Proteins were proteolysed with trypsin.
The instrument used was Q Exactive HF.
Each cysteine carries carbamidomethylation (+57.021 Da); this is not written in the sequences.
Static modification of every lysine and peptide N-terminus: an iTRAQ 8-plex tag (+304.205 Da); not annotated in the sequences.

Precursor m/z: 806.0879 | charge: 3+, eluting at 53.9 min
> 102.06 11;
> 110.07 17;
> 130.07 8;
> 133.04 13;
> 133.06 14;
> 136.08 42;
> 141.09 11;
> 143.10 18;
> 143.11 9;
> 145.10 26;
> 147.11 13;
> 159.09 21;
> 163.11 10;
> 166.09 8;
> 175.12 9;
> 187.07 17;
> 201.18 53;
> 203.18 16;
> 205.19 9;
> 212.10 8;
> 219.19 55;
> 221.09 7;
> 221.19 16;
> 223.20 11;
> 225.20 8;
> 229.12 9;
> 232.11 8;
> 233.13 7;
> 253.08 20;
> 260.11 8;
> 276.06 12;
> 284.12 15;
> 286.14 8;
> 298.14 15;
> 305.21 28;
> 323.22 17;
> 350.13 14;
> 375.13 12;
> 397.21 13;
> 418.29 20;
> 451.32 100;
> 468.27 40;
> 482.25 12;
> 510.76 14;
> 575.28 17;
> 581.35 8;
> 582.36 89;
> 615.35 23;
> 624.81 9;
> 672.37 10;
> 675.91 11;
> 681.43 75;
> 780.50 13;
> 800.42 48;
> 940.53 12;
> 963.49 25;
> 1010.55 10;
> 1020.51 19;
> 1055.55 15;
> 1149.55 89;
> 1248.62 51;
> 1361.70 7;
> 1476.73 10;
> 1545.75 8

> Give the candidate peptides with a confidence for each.
YFGQYGEVIDCVVMK
Reliability: near certain, 99%
Not ruled out: none close

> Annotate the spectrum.
102.06	immonium E
133.04	immonium C(cam)
136.08	immonium Y
187.07	internal-GE
221.09	internal-YG
229.12	internal-EV
232.11	internal-CV-CO
260.11	internal-CV
276.06	internal-DC
286.14	internal-GEV
350.13	internal-YGE
375.13	internal-DCV
451.32	y1
468.27	b1
582.36	y2
615.35	b2
672.37	b3
681.43	y3
780.50	y4
800.42	b4
940.53	y5
963.49	b5
1020.51	b6
1055.55	y6
1149.55	b7
1248.62	b8
1361.70	b9
1476.73	b10

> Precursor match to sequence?
The expected m/z is 806.0882, making the error -0.4 ppm.

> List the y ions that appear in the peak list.
y1, y2, y3, y4, y5 and y6.

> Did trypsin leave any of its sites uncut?
Zero.